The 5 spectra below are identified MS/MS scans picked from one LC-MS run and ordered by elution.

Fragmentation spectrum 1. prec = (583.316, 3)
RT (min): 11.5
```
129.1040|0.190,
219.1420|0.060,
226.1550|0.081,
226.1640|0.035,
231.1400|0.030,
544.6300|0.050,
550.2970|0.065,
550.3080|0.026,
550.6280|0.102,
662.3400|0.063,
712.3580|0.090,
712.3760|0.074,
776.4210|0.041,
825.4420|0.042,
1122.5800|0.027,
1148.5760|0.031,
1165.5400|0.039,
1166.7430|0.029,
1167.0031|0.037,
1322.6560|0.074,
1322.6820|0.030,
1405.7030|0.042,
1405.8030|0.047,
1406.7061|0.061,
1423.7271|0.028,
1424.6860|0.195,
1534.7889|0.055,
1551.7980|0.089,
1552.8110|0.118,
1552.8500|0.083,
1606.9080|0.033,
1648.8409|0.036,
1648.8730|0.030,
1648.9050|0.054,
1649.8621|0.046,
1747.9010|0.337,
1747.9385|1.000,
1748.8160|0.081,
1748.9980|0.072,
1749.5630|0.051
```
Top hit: VPKTAENFRALSTGEK - 0.90
Modified residues: none; Calculated mass: 1746.9264 Da; Matched intensity: 55%; Bonds covered: 5 of 15
Marked peaks: 129.1040 = y1-H2O+; 550.2970 = y15+++; 550.6280 = y15+++ isotope; 712.3580 = y13++; 776.4210 = y14++; 1122.5800 = y10+; 1322.6820 = y12+; 1405.7030 = y13-H2O+; 1406.7061 = y13-NH3+; 1423.7271 = y13+; 1534.7889 = y14-NH3+; 1551.7980 = y14+; 1552.8110 = y14+ isotope; 1648.8730 = y15+; 1649.8621 = y15+ isotope; 1747.9385 = p+

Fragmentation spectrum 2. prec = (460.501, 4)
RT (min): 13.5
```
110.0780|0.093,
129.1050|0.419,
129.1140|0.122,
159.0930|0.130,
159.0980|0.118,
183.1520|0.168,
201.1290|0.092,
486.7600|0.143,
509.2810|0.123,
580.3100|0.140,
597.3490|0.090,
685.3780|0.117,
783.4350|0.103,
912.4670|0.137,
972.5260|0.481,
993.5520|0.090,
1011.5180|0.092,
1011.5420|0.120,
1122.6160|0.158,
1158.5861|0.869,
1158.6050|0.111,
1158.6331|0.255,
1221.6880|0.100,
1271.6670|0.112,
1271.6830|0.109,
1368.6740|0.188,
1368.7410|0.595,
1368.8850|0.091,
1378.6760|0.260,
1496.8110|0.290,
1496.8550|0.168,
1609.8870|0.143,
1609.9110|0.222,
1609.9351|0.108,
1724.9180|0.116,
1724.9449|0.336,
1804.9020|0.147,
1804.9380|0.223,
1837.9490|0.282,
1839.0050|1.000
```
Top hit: NDIKPIWQRPSKEVE - 0.99
Modified residues: none; Calculated mass: 1837.9686 Da; Matched intensity: 38%; Bonds covered: 7 of 14
Marked peaks: 129.1140 = imm R; 159.0930 = imm W; 486.7600 = y8++; 972.5260 = y8+; 1158.5861 = y9+; 1271.6670 = y10+; 1368.7410 = y11+; 1496.8110 = y12+; 1609.9110 = y13+; 1724.9449 = y14+

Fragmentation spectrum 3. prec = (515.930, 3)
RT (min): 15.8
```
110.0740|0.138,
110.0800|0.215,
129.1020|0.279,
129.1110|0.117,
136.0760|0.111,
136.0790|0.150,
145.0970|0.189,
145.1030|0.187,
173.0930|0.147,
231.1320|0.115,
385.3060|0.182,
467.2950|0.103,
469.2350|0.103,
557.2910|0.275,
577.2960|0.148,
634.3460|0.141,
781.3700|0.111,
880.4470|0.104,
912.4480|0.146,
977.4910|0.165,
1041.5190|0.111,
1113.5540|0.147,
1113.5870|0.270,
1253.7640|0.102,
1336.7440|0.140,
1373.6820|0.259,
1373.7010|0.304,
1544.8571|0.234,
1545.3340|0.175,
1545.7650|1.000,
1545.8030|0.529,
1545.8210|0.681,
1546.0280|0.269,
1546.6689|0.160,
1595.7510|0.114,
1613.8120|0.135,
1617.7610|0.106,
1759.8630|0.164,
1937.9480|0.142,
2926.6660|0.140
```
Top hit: TAYPHGWVETAVKS - 0.90
Modified residues: none; Calculated mass: 1544.7623 Da; Matched intensity: 34%; Bonds covered: 4 of 13
Marked peaks: 110.0740 = imm H; 136.0760 = imm Y; 145.0970 = a2+; 173.0930 = b2+; 557.2910 = y10++; 577.2960 = internal PHGWV; 634.3460 = y6+; 912.4480 = b8+; 1041.5190 = b9+; 1113.5540 = y10+; 1373.6820 = y12+; 1545.7650 = p+

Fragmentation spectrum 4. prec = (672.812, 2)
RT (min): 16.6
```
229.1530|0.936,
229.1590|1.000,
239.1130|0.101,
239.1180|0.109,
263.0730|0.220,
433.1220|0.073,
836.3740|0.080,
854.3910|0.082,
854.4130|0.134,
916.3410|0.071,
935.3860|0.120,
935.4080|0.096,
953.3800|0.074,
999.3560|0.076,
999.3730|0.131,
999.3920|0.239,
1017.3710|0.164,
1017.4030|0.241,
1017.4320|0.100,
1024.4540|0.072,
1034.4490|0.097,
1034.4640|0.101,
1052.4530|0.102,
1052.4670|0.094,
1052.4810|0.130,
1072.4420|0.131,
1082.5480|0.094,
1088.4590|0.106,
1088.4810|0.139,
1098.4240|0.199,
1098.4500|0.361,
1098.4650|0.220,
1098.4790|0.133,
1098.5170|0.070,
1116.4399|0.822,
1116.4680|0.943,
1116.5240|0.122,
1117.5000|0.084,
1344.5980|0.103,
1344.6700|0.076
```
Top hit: M(+15.99)DSGDGVTHTVPI - 0.90
Modified residues: oxidation on M1; Calculated mass: 1343.6027 Da; Matched intensity: 42%; Bonds covered: 4 of 12
Marked peaks: 229.1530 = y2+; 263.0730 = b2+; 916.3410 = b9+; 999.3920 = b10-H2O+; 1017.4030 = b10+; 1052.4670 = b11-CH4SO+; 1082.5480 = y11+; 1088.4810 = a11+; 1098.4500 = b11-H2O+; 1116.4680 = b11+; 1344.5980 = p+

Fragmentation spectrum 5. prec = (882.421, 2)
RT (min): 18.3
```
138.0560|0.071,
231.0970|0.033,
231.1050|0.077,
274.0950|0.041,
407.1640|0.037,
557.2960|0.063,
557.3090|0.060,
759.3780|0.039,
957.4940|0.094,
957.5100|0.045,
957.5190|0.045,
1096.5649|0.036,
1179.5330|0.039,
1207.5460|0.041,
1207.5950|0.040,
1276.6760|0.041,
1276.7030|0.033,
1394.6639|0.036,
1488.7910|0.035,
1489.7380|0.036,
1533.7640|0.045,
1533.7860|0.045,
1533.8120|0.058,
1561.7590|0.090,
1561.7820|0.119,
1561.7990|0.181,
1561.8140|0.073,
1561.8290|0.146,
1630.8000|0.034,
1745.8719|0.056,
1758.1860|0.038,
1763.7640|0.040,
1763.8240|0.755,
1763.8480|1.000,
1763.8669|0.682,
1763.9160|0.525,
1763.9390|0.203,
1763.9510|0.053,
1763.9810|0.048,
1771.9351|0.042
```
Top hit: SDVGEYRAVTELGRPD - 0.90
Modified residues: none; Calculated mass: 1762.8486 Da; Matched intensity: 30%; Bonds covered: 6 of 15
Marked peaks: 231.0970 = y2+; 557.3090 = y5+; 957.4940 = y9+; 1096.5649 = y10-NH3+; 1207.5460 = b11+; 1276.6760 = y11+; 1533.7640 = b14+; 1561.7990 = y14+; 1630.8000 = b15+; 1763.8480 = p+

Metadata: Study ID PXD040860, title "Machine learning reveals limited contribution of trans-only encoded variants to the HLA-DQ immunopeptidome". The sample was sourced from Homo sapiens. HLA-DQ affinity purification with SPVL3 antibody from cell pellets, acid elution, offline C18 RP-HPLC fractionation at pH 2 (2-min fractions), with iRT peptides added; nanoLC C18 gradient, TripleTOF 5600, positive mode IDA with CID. Sample conditions: run type: fraction series; strain: IHW09100; material: HLA-homozygous B lymphoblastoid cells; medium: RPMI with 15% fetal bovine serum and sodium pyruvate; extract: HLA-DQ-bound peptides (SPVL3 antibody affinity eluate); fraction: RP-HPLC fraction 19. No enzymatic digestion preceded the measurement of these peptides. What were the spectra measured on? TripleTOF 5600.